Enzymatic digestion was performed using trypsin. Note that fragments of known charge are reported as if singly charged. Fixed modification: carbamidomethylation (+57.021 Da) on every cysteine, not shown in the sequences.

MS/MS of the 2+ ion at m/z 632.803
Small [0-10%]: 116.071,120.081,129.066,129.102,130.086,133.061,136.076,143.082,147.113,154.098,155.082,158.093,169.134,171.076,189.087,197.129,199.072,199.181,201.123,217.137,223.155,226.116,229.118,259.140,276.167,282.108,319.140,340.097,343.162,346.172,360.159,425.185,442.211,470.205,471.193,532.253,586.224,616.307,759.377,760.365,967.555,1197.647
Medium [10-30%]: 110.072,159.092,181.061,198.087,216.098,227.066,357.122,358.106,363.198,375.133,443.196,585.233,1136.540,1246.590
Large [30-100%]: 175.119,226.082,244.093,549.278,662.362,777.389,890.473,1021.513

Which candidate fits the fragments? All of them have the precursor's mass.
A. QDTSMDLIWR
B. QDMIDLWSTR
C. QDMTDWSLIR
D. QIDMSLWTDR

B (QDMIDLWSTR).

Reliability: very high
Fragment matches: 158.093 y1-NH3, 159.092 W immonium, 171.076 internal ST-H2O, 175.119 y1, 189.087 internal ST, 201.123 internal ID-CO, 216.098 a2, 226.082 b2-H2O, 227.066 b2-NH3, 229.118 internal ID, 244.093 b2, 259.140 y2-NH3, 276.167 y2, 346.172 y3-NH3, 357.122 b3-H2O, 358.106 b3-NH3, 360.159 internal DMI, 363.198 y3, 375.133 b3, 470.205 b4-H2O, 471.193 b4-NH3, 532.253 y4-NH3, 549.278 y4, 585.233 b5-H2O, 662.362 y5, 759.377 y6-H2O, 760.365 y6-NH3, 777.389 y6, 890.473 y7, 1021.513 y8, 1136.540 y9